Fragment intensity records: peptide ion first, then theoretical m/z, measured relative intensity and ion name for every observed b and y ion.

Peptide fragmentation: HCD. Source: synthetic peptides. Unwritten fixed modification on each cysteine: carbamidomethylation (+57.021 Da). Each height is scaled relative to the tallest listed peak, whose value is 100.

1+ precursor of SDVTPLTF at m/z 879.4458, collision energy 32
477.271(100) = y4
267.134(64) = y2
403.182(44) = b4
302.135(43) = b3
380.218(12) = y3
578.318(11) = y5
613.319(8) = b6
166.086(7) = y1
203.066(7) = b2
714.367(7) = b7

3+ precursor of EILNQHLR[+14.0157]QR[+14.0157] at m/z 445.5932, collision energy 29
546.823(100) = y8(2+)
490.281(80) = y7(2+)
433.259(22) = y6(2+)
369.230(14) = y5(2+)
189.135(8) = y1
243.134(5) = b2
603.365(5) = y9(2+)
300.701(4) = y4(2+)
509.793(3) = b8(2+)

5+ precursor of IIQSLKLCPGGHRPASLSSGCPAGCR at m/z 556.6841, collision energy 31
560.261(100) = y5
280.634(48) = y5(2+)
392.171(29) = y3
463.208(25) = y4
227.175(11) = b2
175.119(6) = y1
639.356(6) = b18(3+)
1030.557(6) = b20(2+)
858.472(5) = b16(2+)
915.014(5) = b17(2+)
610.345(4) = b17(3+)
687.374(4) = b20(3+)
958.530(4) = b18(2+)
355.234(3) = b3
572.651(3) = b16(3+)
668.367(3) = b19(3+)
730.911(3) = b13(2+)
360.649(2) = y6(2+)
956.560(2) = b8
335.150(1) = y2
442.266(1) = b4
740.717(1) = b21(3+)

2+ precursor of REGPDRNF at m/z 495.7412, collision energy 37
555.252(100) = b5
705.331(68) = y6
356.180(48) = b6(2+)
436.230(48) = y3
834.374(39) = y7
413.202(29) = b7(2+)
343.172(26) = b3
286.151(23) = b2
166.086(16) = y1
280.129(6) = y2
440.225(6) = b4
648.310(6) = y5